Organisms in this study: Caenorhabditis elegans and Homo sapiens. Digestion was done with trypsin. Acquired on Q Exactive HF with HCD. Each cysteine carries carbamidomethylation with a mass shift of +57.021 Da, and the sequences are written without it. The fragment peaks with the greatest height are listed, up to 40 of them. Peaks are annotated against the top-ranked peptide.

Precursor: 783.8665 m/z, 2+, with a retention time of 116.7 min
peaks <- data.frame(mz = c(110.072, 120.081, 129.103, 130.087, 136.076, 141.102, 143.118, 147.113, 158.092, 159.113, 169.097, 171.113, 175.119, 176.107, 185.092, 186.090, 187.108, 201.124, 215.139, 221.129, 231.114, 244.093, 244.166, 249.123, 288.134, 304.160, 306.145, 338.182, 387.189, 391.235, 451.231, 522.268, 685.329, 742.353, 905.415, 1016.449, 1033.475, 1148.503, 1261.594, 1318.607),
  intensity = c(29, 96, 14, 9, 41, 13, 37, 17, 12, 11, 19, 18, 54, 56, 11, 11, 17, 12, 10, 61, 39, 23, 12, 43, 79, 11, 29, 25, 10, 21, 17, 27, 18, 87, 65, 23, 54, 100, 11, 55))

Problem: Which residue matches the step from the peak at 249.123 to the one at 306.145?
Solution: That is a gap of 57.022, so it matches glycine (G) (residue mass 57.021).

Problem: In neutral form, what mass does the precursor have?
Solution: 1565.718 Da, which is the difference m/z − 1.00728 multiplied by 2.

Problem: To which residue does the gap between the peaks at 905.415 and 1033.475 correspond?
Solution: The gap is 128.060, which matches glutamine (Q), residue mass 128.059.

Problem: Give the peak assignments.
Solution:
| m/z | ion |
|---|---|
| 120.081 | immonium F |
| 136.076 | immonium Y |
| 143.118 | internal GI-28 |
| 158.092 | y1-17 |
| 171.113 | internal GI |
| 175.119 | y1 |
| 221.129 | a2 |
| 231.114 | b2-18 |
| 244.093 | internal DQ |
| 249.123 | b2 |
| 288.134 | b3-18 |
| 304.160 | y2 |
| 306.145 | b3 |
| 387.189 | internal TGID |
| 451.231 | y3 |
| 522.268 | y4 |
| 685.329 | y5 |
| 742.353 | y6 |
| 905.415 | y7 |
| 1016.449 | y8-17 |
| 1033.475 | y8 |
| 1148.503 | y9 |
| 1261.594 | y10 |
| 1318.607 | y11 |

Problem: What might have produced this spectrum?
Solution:
- FTGIDQYGYAFER (confidence 0.99)

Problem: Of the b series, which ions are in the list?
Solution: b2 and b3.

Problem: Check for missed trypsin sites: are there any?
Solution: No missed cleavages.

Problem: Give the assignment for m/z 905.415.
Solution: Ion: y7. m/z: 905.415. Corresponds to the last 7 residues (YGYAFER), charge 1+.